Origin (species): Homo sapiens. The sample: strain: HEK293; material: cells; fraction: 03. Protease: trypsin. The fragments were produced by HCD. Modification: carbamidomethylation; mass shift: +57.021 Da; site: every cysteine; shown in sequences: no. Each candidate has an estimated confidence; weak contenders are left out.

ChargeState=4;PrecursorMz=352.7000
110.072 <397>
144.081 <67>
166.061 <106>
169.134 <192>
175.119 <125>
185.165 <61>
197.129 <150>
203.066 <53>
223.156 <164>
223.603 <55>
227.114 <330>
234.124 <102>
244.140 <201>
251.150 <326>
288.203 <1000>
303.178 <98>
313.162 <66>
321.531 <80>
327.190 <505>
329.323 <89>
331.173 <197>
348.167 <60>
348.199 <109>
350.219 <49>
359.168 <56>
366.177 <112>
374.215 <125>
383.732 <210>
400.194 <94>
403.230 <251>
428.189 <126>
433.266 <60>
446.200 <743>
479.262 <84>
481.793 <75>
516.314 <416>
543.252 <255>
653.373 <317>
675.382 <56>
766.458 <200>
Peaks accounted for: 175.12 is y1 +R, 288.20 is y2 +L, 403.23 is y3 +D, 516.31 is y4 +I, 653.37 is y5 +H, 327.19 is y5²⁺, 766.46 is y6 +L, 383.73 is y6²⁺, 433.27 is y7²⁺ +V, 481.79 is y8²⁺ +P, 321.53 is y8³⁺, 244.14 is b2 +SR, 331.17 is b3 +S, 446.20 is b4 +D, 223.60 is b4²⁺, 543.25 is b5 +P, 227.11 is b2-NH3, 313.16 is b3-H2O, 428.19 is b4-H2O, 303.18 is a3, 348.20 is parent-H2O⁴⁺, 169.13 is int. PV-CO, 197.13 is int. PV, 203.07 is int. SD, 223.16 is int. LH-CO, 251.15 is int. LH, 350.22 is int. VLH, 359.17 is int. RSD, 366.18 is int. HID, 479.26 is int. LHID, 675.38 is int. PVLHID, 110.07 is immonium H
Suggested sequence: SRSDPVLHIDLR
Confidence: very high, 99%
Mods: none | Calculated monoisotopic mass: 1406.7630 Da | Protein: Phosphopantothenoylcysteine decarboxylase (PPCDC, Q96CD2)